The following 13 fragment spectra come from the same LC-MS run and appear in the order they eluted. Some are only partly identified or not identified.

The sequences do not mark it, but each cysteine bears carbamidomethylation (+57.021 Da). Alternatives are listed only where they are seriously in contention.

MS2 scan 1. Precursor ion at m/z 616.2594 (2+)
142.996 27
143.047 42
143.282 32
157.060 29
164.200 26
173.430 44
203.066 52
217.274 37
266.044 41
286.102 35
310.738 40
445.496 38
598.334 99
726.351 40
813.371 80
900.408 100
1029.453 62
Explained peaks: 203.066 [b(2)], 726.351 [y(6)], 813.371 [y(7)], 900.408 [y(8)], 1029.453 [y(9)]
Suggested sequence: SDESSTEETDK(+4.03)
Match probability: 0.90
Chemical formula: C46H70[2H]4N12O27
Calculated monoisotopic mass: 1230.5037 Da
Error: +0.4 ppm
Intensity explained: 41%
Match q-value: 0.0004

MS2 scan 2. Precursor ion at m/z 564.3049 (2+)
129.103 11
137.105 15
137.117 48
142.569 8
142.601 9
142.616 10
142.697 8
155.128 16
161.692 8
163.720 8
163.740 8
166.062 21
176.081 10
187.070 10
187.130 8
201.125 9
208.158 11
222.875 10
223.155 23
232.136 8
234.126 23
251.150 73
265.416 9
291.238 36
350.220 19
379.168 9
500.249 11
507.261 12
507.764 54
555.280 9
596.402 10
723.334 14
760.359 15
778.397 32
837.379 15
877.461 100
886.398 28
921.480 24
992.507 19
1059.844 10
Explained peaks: 137.117 [y(1)-H2O], 155.128 [y(1)], 223.155 [a(2)], 251.150 [b(2)], 291.238 [y(2)], 350.220 [b(3)], 507.764 [y(8)(2+)], 778.397 [y(6)], 837.379 [b(7)], 877.461 [y(7)]
Suggested sequence: LHVENEDK(+8.01)K(+8.01)
Match probability: 0.99
Chemical formula: C35[13C]12H78N10[15N]4O17
Calculated monoisotopic mass: 1126.5953 Da
Error: -0.1 ppm
Intensity explained: 53%
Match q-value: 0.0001

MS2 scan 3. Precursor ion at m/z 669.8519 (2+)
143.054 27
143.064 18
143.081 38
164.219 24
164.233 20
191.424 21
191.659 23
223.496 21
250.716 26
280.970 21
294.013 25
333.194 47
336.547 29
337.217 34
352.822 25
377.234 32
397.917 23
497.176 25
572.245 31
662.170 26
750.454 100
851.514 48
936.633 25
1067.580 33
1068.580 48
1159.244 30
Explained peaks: 143.081 [b(2)], 377.234 [y(3)], 750.454 [y(7)], 851.514 [y(8)], 1067.580 [y(10)]
Suggested sequence: AAESETPGK(+4.03)SPEK(+4.03)
Match probability: 0.80

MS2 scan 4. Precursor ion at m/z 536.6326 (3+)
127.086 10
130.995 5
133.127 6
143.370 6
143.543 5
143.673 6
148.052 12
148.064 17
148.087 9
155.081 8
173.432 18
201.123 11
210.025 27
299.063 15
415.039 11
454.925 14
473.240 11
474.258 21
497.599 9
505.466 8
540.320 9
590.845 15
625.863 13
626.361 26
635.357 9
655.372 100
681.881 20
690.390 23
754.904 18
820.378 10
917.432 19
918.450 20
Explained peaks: 201.123 [a(2)], 474.258 [y(8)(2+)], 540.320 [y(9)(2+)], 590.845 [y(10)(2+)], 626.361 [y(11)(2+)], 681.881 [y(12)-NH3(2+)], 690.390 [y(12)(2+)], 754.904 [y(13)(2+)]
Suggested sequence: VEQATK(+4.03)PSFESGR(+6.02)R(+6.02)
Match probability: 0.90
Chemical formula: C55[13C]12H106[2H]4N22O23
Calculated monoisotopic mass: 1606.8768 Da
Error: -0.5 ppm
Intensity explained: 28%
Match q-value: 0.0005

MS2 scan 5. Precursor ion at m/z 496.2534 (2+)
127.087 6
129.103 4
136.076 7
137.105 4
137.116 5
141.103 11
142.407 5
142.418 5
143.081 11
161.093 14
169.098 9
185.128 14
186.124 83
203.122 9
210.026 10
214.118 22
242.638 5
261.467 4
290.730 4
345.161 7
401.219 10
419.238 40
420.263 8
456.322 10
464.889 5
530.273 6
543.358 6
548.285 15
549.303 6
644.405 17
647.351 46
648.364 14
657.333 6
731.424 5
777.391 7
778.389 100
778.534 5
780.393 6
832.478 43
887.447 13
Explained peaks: 185.128 [y(1)], 186.124 [a(2)], 214.118 [b(2)], 345.161 [b(3)], 419.238 [y(3)], 530.273 [y(4)-H2O], 548.285 [y(4)], 647.351 [y(5)], 778.389 [y(6)]
Suggested sequence: NVMVEPHR(+10.01)
Match probability: 0.99
Chemical formula: C35[13C]6H68N10[15N]4O12S
Calculated monoisotopic mass: 990.4945 Da
Error: -2.2 ppm
Intensity explained: 55%
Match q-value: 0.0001

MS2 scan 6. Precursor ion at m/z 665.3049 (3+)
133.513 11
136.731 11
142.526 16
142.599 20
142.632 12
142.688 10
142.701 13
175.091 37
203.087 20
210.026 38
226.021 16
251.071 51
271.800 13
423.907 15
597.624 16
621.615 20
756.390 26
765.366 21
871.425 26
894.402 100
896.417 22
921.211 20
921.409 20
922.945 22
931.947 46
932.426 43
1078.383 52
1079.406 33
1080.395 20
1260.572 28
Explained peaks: 175.091 [a(2)], 203.087 [b(2)], 756.390 [y(6)], 765.366 [y(12)(2+)], 871.425 [y(7)], 896.417 [y(14)(2+)], 922.945 [y(15)-H2O(2+)], 931.947 [y(15)(2+)], 1260.572 [y(10)]
Suggested sequence: MADFHK(+4.03)EEMDDQDK(+4.03)DK(+4.03)
Match probability: 0.90
Chemical formula: C81H112[2H]12N22O32S2
Calculated monoisotopic mass: 1992.8947 Da
Error: -0.9 ppm
Intensity explained: 31%
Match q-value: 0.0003

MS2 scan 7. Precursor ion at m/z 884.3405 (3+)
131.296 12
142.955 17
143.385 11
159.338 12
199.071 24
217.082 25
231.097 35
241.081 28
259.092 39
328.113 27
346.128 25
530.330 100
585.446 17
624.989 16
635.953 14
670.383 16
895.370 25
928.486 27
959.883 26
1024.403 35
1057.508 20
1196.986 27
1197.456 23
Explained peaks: 199.071 [int. ES-H2O], 217.082 [int. ES], 231.097 [a(2)], 241.081 [b(2)-H2O], 259.092 [b(2)], 328.113 [b(3)-H2O], 346.128 [b(3)], 670.383 [y(5)], 895.370 [y(14)(2+)], 928.486 [y(7)], 959.883 [y(15)(2+)], 1024.403 [y(16)(2+)], 1057.508 [y(8)], 1196.986 [y(19)(2+)]
Suggested sequence: EESEEEEDEDDEEEEEEEK(+4.03)EK(+4.03)
Match probability: 0.90
Chemical formula: C102H143[2H]8N23O59
Calculated monoisotopic mass: 2650.0025 Da
Error: -1.1 ppm
Intensity explained: 63%
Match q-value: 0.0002

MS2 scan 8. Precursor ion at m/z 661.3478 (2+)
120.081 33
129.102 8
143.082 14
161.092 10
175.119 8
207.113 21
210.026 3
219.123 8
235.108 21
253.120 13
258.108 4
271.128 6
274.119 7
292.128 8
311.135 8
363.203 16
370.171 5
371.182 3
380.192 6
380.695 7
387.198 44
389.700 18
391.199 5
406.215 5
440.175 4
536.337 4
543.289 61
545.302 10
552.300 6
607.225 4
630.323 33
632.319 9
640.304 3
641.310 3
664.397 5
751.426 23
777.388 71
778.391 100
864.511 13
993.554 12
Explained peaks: 311.135 [b(3)-H2O], 440.175 [b(4)-H2O], 536.337 [y(5)], 552.300 [y(10)-H2O(2+)], 664.397 [y(6)], 751.426 [y(7)], 864.511 [y(8)], 993.554 [y(9)]
Suggested sequence: EAQELSQNSAIK(+4.03)
Match probability: 0.90
Chemical formula: C54H88[2H]4N16O22
Calculated monoisotopic mass: 1320.6823 Da
Error: -1.0 ppm
Intensity explained: 12%
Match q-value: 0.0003

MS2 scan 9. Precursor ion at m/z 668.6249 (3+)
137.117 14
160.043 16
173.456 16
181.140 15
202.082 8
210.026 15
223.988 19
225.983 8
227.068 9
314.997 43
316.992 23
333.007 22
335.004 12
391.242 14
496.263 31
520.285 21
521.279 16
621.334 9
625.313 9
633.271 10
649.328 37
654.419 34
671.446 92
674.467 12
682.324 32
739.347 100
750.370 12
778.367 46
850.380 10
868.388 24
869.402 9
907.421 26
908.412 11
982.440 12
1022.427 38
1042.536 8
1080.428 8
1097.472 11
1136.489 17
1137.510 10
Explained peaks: 181.140 [y(1)], 391.242 [b(3)], 496.263 [y(3)], 520.285 [b(4)], 621.334 [a(5)], 625.313 [y(4)], 633.271 [b(10)(2+)], 649.328 [b(5)], 682.324 [y(5)], 739.347 [y(6)], 778.367 [b(6)], 850.380 [y(7)-H2O], 868.388 [y(7)], 907.421 [b(7)], 982.440 [y(8)], 1022.427 [b(8)], 1080.428 [y(9)-NH3], 1097.472 [y(9)], 1136.489 [b(9)]
Suggested sequence: R(+6.02)LDEEEEDNEGGEWER(+6.02)
Match probability: 0.99
Chemical formula: C68[13C]12H118N24O36
Calculated monoisotopic mass: 2002.8543 Da
Error: -0.7 ppm
Intensity explained: 53%
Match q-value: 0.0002

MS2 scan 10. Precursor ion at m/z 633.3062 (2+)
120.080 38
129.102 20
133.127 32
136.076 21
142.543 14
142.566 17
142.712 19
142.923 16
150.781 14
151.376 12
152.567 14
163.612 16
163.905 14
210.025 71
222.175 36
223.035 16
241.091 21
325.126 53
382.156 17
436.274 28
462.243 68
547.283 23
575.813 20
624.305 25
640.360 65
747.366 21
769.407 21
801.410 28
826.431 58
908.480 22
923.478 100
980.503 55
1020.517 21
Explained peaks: 120.080 [imm. F], 133.127 [y(1)-H2O], 222.175 [y(2)], 325.126 [b(6)-H2O], 436.274 [y(4)], 462.243 [y(9)(2+)], 624.305 [precursor-H2O(2+)], 640.360 [y(6)], 769.407 [y(7)], 826.431 [y(8)], 923.478 [y(9)], 980.503 [y(10)]
Suggested sequence: GGGGGGPGEGFDVAK(+4.03)
Match probability: 0.99
Chemical formula: C53H76[2H]4N16O20
Calculated monoisotopic mass: 1264.5986 Da
Error: -0.6 ppm
Intensity explained: 57%
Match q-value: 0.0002

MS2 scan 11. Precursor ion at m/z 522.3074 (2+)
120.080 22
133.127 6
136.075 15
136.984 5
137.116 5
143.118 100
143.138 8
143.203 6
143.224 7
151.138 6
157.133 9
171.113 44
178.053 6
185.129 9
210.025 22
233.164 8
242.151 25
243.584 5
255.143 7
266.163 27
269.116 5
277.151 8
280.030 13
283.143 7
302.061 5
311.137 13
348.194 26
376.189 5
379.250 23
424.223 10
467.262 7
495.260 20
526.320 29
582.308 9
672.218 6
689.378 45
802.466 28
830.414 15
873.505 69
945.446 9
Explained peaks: 120.080 [imm. F], 133.127 [y(1)-H2O], 136.075 [imm. Y], 143.118 [a(2)], 151.138 [y(1)], 157.133 [int. AL-CO], 171.113 [b(2)], 185.129 [int. AL], 242.151 [b(3)], 266.163 [y(2)], 283.143 [int. YF-CO], 311.137 [int. YF], 348.194 [int. ALY], 376.189 [int. FID], 379.250 [y(3)], 424.223 [int. LYF], 495.260 [int. ALYF], 526.320 [y(4)], 689.378 [y(5)], 802.466 [y(6)], 873.505 [y(7)]
Suggested sequence: AVALYFIDK(+4.03)
Match probability: 0.99
Chemical formula: C51H74[2H]4N10O13
Calculated monoisotopic mass: 1042.6001 Da
Error: +0.2 ppm
Intensity explained: 78%
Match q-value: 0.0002

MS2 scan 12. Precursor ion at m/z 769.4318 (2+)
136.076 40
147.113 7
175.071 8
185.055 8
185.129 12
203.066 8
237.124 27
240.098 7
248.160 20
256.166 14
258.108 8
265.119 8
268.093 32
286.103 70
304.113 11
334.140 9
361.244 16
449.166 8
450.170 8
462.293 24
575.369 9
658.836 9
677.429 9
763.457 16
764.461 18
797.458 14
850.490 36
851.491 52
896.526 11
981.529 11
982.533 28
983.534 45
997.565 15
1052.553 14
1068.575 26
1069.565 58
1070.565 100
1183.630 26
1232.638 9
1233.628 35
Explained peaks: 185.129 [b(2)], 256.166 [b(3)], 797.458 [y(7)], 896.526 [y(8)], 983.534 [b(10)], 997.565 [y(9)], 1183.630 [y(11)]
Suggested sequence: LAAVDATVNQVLASR(+10.01)
Match probability: 0.99
Chemical formula: C59[13C]6H114N16[15N]4O22
Calculated monoisotopic mass: 1536.8499 Da
Error: -0.6 ppm
Intensity explained: 15%
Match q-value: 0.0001

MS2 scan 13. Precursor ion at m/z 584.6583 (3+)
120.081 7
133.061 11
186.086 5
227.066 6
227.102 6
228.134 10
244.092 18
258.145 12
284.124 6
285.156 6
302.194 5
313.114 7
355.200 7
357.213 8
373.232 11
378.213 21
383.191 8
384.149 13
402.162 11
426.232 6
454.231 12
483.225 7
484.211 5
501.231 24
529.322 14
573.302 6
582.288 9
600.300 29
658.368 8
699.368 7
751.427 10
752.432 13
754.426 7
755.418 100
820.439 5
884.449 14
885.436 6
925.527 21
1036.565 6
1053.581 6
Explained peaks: 120.081 [imm. F], 186.086 [int. QG], 227.066 [b(2)-NH3], 227.102 [int. PE], 228.134 [int. VQ], 244.092 [b(2)], 258.145 [int. SAV], 284.124 [int. PEG], 285.156 [int. VQG], 302.194 [y(2)], 313.114 [b(3)-H2O], 357.213 [int. SAVV], 373.232 [y(3)], 378.213 [y(7)(2+)], 383.191 [int. PEGV], 384.149 [b(4)-H2O], 402.162 [b(4)], 454.231 [int. PEGVA], 483.225 [b(5)-H2O], 501.231 [b(5)], 529.322 [y(5)], 582.288 [b(6)-H2O], 600.300 [b(6)], 658.368 [y(6)], 699.368 [b(7)], 755.418 [y(7)], 884.449 [b(9)], 925.527 [y(9)], 1036.565 [y(10)-NH3], 1053.581 [y(10)]
Suggested sequence: DQSAVVVQGLPEGVAFK(+8.01)
Match probability: 0.90
Chemical formula: C72[13C]6H126N18[15N]2O25
Calculated monoisotopic mass: 1750.9345 Da
Error: +10.6 ppm
Intensity explained: 85%
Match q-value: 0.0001

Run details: The biological material was derived from Homo sapiens. Sample details: strain: HEK293T; material: cells; extract: FLAG pull-down of PP7-tagged RNA. enzyme=trypsin. These are HCD spectra acquired on Orbitrap Fusion.